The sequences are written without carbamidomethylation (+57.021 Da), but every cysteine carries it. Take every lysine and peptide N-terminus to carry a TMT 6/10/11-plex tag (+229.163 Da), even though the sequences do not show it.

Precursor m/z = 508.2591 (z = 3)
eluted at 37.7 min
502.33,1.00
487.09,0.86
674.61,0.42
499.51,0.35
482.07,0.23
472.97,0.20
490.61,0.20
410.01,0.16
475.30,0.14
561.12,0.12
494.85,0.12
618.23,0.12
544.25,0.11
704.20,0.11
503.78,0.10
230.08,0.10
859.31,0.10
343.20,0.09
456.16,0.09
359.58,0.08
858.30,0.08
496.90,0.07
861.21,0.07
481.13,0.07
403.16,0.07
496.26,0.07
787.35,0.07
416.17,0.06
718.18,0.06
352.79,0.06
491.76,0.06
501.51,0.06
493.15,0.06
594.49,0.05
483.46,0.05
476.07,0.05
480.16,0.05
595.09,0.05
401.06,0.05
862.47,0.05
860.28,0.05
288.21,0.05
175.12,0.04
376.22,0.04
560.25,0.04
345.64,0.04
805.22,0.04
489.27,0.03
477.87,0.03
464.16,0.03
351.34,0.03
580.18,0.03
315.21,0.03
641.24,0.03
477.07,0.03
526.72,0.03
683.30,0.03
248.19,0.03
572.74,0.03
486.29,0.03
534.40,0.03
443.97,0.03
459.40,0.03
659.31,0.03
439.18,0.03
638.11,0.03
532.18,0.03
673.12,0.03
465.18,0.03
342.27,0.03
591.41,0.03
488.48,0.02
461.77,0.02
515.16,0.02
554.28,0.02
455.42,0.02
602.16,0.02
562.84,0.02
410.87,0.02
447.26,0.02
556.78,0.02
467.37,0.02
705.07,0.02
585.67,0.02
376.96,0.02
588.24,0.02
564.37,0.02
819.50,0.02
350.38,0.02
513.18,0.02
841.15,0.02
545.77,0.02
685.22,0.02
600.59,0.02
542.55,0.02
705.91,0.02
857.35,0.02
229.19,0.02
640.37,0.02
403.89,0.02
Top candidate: SGASWTCQQLR
Estimated probability: 0.98
Modifications: only the fixed ones
Calculated mass: 1521.7561 Da
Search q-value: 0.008
Taxon: Mus musculus
Observed mass: 1521.755 Da
Order not fixed by the main ion series: S1-T6
Assigned peaks:
| m/z | ion |
|---|---|
| 175.12 | y1 |
| 288.21 | y2 |
| 410.01 | b6++ |
| 416.17 | y3 |
| 490.61 | b7++ |
| 502.33 | p-H2O+++ |
| 544.25 | y4 |
| 618.23 | b9++ |
| 674.61 | b10++ |
| 704.20 | y5 |
| 705.07 | y5 iso1 |
| 819.50 | b6 |

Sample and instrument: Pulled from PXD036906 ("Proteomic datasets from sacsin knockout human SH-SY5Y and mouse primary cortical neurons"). The origin of the sample is Mus musculus. Peptides were generated by digestion with trypsin. Spectra were acquired by CID fragmentation. The fragment scans are low resolution (about ±0.5 m/z).